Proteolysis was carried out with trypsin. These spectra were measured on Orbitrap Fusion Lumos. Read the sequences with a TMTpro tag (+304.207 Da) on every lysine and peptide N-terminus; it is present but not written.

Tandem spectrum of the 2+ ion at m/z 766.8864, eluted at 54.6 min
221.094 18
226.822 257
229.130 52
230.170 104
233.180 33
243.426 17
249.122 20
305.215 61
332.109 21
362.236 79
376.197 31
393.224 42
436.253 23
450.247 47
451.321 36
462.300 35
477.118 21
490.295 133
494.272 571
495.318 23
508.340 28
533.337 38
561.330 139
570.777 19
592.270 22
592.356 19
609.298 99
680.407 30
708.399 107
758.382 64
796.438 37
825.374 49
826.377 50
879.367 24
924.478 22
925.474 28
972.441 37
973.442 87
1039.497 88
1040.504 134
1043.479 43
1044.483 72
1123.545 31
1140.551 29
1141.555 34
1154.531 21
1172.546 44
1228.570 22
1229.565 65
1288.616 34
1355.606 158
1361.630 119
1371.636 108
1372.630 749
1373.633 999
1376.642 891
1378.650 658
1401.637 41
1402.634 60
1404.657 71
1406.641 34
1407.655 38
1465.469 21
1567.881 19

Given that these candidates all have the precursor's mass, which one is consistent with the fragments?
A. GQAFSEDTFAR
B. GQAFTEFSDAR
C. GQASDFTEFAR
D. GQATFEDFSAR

Answer: A, GQAFSEDTFAR.

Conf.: almost certain
Peaks accounted for: 229.130 (y2-NH3), 305.215 (whole tag), 332.109 (int(SED)), 362.236 (b1), 376.197 (y3-NH3), 393.224 (y3), 462.300 (a2), 490.295 (b2), 494.272 (y4), 533.337 (a3), 561.330 (b3), 592.270 (y5-NH3), 609.298 (y5), 680.407 (a4), 708.399 (b4), 825.374 (y7), 826.377 (y7+i), 924.478 (b6), 972.441 (y8), 1039.497 (b7), 1043.479 (y9), 1140.551 (b8), 1141.555 (b8+i)